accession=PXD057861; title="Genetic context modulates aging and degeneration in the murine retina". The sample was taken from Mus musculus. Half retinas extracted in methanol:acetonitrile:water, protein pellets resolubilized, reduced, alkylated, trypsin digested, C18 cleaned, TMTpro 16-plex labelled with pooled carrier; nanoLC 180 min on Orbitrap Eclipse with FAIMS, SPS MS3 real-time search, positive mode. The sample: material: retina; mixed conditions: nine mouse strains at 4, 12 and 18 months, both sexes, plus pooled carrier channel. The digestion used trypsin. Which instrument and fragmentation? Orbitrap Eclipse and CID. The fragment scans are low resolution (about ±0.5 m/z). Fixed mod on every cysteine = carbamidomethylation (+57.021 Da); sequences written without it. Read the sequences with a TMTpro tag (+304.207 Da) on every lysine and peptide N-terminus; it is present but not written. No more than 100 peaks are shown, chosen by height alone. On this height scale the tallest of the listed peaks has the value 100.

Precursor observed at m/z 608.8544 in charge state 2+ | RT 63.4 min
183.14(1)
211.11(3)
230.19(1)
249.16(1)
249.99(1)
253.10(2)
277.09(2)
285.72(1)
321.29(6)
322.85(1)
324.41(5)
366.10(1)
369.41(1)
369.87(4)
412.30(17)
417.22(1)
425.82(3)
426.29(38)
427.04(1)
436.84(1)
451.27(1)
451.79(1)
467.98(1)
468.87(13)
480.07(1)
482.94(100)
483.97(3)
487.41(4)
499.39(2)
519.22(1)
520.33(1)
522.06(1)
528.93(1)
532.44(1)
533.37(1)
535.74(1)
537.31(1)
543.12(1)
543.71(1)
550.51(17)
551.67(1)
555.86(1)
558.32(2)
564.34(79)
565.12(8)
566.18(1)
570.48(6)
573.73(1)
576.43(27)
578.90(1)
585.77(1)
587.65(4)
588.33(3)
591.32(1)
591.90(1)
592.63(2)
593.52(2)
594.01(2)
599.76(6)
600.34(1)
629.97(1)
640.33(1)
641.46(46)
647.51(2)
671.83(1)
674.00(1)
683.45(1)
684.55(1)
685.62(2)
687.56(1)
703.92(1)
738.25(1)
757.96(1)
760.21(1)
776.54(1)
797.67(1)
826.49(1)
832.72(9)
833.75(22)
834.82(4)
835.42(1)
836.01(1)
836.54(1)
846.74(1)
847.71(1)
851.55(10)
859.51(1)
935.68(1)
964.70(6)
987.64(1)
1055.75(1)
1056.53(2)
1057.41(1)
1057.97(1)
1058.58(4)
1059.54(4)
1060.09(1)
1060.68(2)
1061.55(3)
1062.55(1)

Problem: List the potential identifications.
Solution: GHAAPILYA
Confidence: 0.99
Close rivals: none in contention

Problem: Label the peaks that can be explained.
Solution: b4^2 (321.29), b5^2 (369.87), b6^2 (426.29), b7^2 (482.94), b2 (499.39), y5-H2O (558.32), b8^2 (564.34), b3 (570.48), y5 (576.43), b4 (641.46), b6 (851.55), b7 (964.70)

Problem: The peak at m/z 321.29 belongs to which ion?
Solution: m/z 321.29 corresponds to b4^2, i.e. the first 4 residues (GHAA), charge 2+.

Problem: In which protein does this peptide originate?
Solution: Transketolase-like protein 2 (Tktl2, Q9D4D4), residues 78 to 86 (not unique: other genes encoding it, 1).